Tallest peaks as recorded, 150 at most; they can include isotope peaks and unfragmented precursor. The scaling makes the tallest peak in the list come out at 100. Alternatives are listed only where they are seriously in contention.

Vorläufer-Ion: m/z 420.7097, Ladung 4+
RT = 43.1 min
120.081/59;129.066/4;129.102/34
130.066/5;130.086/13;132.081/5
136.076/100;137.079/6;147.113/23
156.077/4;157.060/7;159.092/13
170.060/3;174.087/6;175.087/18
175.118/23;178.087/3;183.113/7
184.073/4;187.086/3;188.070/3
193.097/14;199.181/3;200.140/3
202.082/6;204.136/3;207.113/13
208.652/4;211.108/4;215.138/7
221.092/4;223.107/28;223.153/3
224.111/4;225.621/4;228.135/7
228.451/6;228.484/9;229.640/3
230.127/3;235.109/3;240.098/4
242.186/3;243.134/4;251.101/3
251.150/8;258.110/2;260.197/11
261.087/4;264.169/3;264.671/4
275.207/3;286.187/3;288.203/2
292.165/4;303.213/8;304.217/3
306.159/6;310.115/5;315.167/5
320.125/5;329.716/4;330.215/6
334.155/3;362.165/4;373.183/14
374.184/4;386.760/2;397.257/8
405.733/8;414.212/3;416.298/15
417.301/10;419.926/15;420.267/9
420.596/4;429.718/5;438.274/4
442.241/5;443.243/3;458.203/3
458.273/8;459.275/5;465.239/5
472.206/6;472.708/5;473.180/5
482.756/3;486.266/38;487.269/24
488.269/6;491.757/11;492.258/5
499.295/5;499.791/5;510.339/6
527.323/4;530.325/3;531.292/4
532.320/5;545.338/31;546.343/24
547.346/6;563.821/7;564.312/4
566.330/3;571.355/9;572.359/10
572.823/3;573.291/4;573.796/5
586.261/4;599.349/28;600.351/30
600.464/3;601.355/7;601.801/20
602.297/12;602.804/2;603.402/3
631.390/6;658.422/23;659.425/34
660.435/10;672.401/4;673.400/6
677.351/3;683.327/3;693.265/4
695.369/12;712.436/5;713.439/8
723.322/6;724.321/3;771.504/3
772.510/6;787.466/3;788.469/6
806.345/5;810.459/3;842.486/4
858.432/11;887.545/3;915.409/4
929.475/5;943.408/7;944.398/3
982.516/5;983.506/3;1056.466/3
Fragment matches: 147.11 [y1 +K]; 260.20 [y2 +I]; 397.26 [y3 +H]; 510.34 [y4 +I]; 673.40 [y5 +Y]; 810.46 [y6 +H]; 405.73 [y6^2]; 982.52 [y8 +GD]; 491.76 [y8^2]; 573.29 [y9^2 +Y]; 601.80 [y10^2 +G]; 683.33 [y11^2 +Y]; 228.14 [b2 +IN]; 315.17 [b3 +S]; 129.10 [y1-H2O]; 130.09 [y1-NH3]; 242.19 [y2-H2O]; 482.76 [y8-H2O^2]; 211.11 [b2-NH3]; 200.14 [a2]; 310.12 [GDH internal]; 414.21 [HYI internal]; 473.18 [YGDH internal]; 136.08 [imm(Y)]; 137.08 [imm(Y) iso1]; 492.26 [y8^2 iso1]; 573.80 [y9^2 iso1]; 602.30 [y10^2 iso1]; 602.80 [y10^2 iso2]
Putative peptide: INSYGYGDHYIHIK
Match confidence: high
Modifications: none; Elemental formula: C78H110N20O22; Protein: DnaJ homolog subfamily A member 3, mitochondrial (DNAJA3, Q96EY1); Residues: 396-409; Protein's organism: Homo sapiens; Observed mass: 1678.810 Da; Stretches of unproven order: I1-N2, G7-D8
Probable second peptide in the scan: FWAYEQYKK, charge 3, m/z 421.54; its peaks: 275.21 [y2]; 334.16 [b2]; 438.27 [y3]; 566.33 [y4]; 695.37 [y5]; 858.43 [y6]; 929.48 [y7]

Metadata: The sample material stems from Homo sapiens. Conditions of this sample: strain: HEK-293T; material: nuclear extract; extract: mNeonGreen-Trap immunoprecipitation. The peptides come from proteins digested with trypsin. These are HCD spectra acquired on Orbitrap Exploris 480.